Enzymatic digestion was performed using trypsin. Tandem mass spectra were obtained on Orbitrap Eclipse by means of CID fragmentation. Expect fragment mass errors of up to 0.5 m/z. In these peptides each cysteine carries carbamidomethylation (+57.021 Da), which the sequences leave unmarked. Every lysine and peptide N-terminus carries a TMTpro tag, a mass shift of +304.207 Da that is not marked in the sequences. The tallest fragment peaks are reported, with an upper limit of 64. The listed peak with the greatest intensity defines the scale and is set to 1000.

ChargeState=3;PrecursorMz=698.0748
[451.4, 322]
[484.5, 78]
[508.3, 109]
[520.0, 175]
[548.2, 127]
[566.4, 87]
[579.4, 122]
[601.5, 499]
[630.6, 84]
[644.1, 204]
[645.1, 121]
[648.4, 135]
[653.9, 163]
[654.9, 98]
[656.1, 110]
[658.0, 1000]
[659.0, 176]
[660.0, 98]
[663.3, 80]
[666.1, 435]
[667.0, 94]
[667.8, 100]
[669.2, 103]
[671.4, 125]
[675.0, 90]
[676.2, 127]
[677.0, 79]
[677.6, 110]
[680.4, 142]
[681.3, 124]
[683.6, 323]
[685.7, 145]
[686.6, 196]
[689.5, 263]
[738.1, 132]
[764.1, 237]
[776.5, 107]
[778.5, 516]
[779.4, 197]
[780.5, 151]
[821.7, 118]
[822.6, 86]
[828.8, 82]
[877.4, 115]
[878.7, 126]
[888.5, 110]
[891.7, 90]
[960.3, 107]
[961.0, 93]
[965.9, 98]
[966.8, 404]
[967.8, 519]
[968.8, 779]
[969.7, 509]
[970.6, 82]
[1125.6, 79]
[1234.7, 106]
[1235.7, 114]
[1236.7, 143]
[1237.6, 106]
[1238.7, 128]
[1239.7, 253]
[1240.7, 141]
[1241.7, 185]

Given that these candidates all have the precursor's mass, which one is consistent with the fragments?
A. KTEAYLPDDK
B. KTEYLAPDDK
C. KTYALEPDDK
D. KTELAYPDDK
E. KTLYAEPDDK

Best fit: A

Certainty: 0.99
Peak labels:
451.4 → y1
484.5 → b3^2+
520.0 → b4^2+
566.4 → y2
601.5 → b5^2+
658.0 → b6^2+
663.3 → y3-H2O
764.1 → b8^2+
778.5 → y4
779.4 → y4 isotope
821.7 → b9^2+ or b2-NH3
891.7 → y5
967.8 → b3
1125.6 → y7